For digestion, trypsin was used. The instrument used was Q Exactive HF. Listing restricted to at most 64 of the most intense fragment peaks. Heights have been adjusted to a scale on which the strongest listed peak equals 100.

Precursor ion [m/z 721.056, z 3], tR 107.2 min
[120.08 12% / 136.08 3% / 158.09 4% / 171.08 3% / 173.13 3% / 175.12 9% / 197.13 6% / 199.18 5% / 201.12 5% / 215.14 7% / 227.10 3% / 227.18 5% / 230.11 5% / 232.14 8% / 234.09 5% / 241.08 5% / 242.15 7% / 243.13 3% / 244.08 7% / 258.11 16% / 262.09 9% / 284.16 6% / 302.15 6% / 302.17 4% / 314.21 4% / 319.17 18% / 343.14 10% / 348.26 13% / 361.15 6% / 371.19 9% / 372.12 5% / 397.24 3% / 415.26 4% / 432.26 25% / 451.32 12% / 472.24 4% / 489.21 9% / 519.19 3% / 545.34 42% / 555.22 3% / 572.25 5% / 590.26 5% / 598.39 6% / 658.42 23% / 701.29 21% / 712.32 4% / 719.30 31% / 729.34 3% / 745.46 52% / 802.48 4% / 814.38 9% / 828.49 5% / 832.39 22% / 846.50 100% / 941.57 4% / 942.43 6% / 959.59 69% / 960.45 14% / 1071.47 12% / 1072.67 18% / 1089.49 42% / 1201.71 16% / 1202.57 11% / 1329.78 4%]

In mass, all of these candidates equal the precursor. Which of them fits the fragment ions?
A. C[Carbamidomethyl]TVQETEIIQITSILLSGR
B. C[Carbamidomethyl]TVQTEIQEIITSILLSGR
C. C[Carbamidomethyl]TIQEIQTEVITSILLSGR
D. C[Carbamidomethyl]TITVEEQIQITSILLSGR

Option B: C[Carbamidomethyl]TVQTEIQEIITSILLSGR.

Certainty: 99%
Assignments: y1-NH3 (158.09); internal-TV-CO (173.13); y1 (175.12); internal-IT-H2O (197.13); internal-II-CO (199.18); internal-TV (201.12); internal-IT (215.14); internal-II (227.18); internal-QT (230.11); y2 (232.14); a2 (234.09); internal-IQ (242.15); internal-EI (243.13); b2-H2O (244.08); internal-QE (258.11); b2 (262.09); internal-ITS-H2O (284.16); y3-NH3 (302.15); internal-ITS (302.17); internal-SIL (314.21); y3 (319.17); b3-H2O (343.14); b3 (361.15); internal-EIQ (371.19); internal-IITS (415.26); y4 (432.26); internal-QTEI (472.24); b4 (489.21); y5 (545.34); b5-H2O (572.25); b5 (590.26); y6 (658.42); b6-H2O (701.29); b6 (719.30); y7 (745.46); b7-H2O (814.38); y8-H2O (828.49); b7 (832.39); y8 (846.50); y9-H2O (941.57); b8-H2O (942.43); y9 (959.59); b8 (960.45); b9-H2O (1071.47); y10 (1072.67); b9 (1089.49); y11 (1201.71); b10 (1202.57); y12 (1329.78)